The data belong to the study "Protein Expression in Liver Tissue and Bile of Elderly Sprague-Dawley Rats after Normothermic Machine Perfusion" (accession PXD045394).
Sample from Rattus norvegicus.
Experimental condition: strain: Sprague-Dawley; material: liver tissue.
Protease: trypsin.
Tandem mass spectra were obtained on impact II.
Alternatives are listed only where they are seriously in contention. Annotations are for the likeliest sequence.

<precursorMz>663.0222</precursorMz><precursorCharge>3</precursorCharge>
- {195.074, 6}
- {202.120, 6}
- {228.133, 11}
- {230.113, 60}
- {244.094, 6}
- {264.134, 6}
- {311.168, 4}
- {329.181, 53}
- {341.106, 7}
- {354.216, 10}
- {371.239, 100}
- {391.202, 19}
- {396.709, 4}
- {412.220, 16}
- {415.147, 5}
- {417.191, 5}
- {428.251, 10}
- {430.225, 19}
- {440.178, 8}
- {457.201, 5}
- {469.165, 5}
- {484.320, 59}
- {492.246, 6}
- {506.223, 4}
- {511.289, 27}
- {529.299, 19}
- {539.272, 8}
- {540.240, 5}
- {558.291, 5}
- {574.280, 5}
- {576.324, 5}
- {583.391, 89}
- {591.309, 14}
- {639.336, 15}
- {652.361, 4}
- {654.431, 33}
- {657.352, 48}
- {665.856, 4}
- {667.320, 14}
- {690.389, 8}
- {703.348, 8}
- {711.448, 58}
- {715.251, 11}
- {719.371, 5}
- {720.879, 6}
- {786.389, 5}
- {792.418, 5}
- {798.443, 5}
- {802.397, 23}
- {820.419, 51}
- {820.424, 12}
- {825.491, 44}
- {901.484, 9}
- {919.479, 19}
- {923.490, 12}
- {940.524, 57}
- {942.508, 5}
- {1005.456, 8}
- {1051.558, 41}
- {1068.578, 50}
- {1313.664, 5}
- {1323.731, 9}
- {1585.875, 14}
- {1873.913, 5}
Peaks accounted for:
371.239,y(3) +PVR
484.320,y(4) +I
583.391,y(5) +V
654.431,y(6) +A
711.448,y(7) +G
825.491,y(8) +N
940.524,y(9) +D
1068.578,y(10) +Q
665.856,y(12)++ +YV
230.113,b(2) +TQ
329.181,b(3) +V
430.225,b(4) +T
529.299,b(5) +V
657.352,b(6) +Q
820.419,b(7) +Y
919.479,b(8) +V
354.216,y(3)-NH3
923.490,y(9)-NH3
1051.558,y(10)-NH3
1313.664,y(12)-NH3
720.879,y(13)-H2O++
311.168,b(3)-H2O
412.220,b(4)-H2O
511.289,b(5)-H2O
639.336,b(6)-H2O
802.397,b(7)-H2O
901.484,b(8)-H2O
202.120,a(2)
792.418,a(7)
228.133,internal QV
428.251,internal QVTV
457.201,internal VQDN
492.246,internal TVQY
506.223,internal YVQD
Rank 1: TQVTVQYVQDNGAVIPVR - confident, 99%
PTMs: none; Error: -4.4 ppm; Backbone bonds with an ion: 14 of 17; Protein: S-adenosylmethionine synthase isoform type-1 (Mat1a, P13444); Taxon: Rattus norvegicus